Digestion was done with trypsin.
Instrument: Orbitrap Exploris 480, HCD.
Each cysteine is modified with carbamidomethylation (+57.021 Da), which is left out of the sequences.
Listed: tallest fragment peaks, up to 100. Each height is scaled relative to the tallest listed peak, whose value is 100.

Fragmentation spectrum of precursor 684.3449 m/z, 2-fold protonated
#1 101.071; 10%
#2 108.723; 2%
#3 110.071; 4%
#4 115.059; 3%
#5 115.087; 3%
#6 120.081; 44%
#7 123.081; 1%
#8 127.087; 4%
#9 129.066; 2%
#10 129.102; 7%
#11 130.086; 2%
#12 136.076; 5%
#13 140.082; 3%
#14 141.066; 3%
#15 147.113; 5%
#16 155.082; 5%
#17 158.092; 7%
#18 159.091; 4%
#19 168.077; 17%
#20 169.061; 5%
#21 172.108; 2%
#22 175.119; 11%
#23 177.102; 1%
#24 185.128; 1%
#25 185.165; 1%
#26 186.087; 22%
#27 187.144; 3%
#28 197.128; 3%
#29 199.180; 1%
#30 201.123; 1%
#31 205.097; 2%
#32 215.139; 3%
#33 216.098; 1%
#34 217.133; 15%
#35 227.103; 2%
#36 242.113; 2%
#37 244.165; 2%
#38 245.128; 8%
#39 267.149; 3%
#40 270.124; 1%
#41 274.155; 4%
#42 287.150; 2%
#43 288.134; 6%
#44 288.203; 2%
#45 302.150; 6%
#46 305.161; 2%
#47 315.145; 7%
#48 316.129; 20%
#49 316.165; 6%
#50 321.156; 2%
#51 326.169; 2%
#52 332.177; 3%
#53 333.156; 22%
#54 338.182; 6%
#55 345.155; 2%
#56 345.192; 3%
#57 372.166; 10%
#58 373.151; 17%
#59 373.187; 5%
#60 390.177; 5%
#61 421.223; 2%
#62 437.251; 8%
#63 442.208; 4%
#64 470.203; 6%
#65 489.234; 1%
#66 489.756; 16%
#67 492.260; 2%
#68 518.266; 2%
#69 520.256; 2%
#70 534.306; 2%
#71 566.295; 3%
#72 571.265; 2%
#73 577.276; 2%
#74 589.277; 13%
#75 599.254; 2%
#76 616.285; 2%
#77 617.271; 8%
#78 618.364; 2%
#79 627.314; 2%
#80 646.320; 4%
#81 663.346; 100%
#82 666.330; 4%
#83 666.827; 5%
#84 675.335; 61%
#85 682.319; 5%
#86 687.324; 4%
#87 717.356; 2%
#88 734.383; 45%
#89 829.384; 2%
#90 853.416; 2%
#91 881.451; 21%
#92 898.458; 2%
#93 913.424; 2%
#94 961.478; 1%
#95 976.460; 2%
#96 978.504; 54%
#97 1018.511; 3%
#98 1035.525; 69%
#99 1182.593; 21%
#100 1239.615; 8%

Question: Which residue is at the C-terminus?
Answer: Arginine, symbol R.

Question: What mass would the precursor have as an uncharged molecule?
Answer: 1366.675 Da, calculated as (m/z − 1.00728) × 2.

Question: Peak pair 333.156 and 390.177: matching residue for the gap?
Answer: Gap of 57.021 observed, consistent with residue mass 57.021 for glycine (G).

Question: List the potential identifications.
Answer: QGFGPFAPEVYR
Estimated probability: 0.90

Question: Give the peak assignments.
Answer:
  101.071 a1
  120.081 imm F
  127.087 int(GP-CO)
  136.076 imm Y
  155.082 int(GP)
  158.092 a2
  168.077 b2-H2O
  169.061 b2-NH3
  175.119 y1
  177.102 int(GF-CO)
  186.087 b2
  205.097 int(GF)
  217.133 int(PF-CO)
  227.103 int(PE)
  245.128 int(PF)
  302.150 int(FGP)
  305.161 a3
  315.145 b3-H2O
  316.129 b3-NH3
  316.165 int(PFA)
  321.156 y2-NH3
  326.169 int(PEV)
  333.156 b3
  338.182 y2
  372.166 b4-H2O
  373.151 b4-NH3
  373.187 int(GPFA)
  390.177 b4
  437.251 y3
  470.203 b5-NH3
  489.234 int(PEVY)
  489.756 y8^2+
  518.266 y9^2+
  566.295 y4
  616.285 b6-H2O
  617.271 b6-NH3
  646.320 y5-NH3
  663.346 y5
  675.335 precursor-H2O^2+
  687.324 b7-H2O
  717.356 y6-NH3
  734.383 y6
  881.451 y7
  913.424 b9-H2O
  961.478 y8-NH3
  978.504 y8
  1035.525 y9
  1182.593 y10
  1239.615 y11

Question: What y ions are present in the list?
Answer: y1, y2, y3, y4, y5, y6, y7, y8, y9, y10 and y11.

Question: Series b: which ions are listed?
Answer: b2, b3 and b4.

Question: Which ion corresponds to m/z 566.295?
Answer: The ion y4 gives the peak at m/z 566.295; it corresponds to the last 4 residues (EVYR), charge 1+.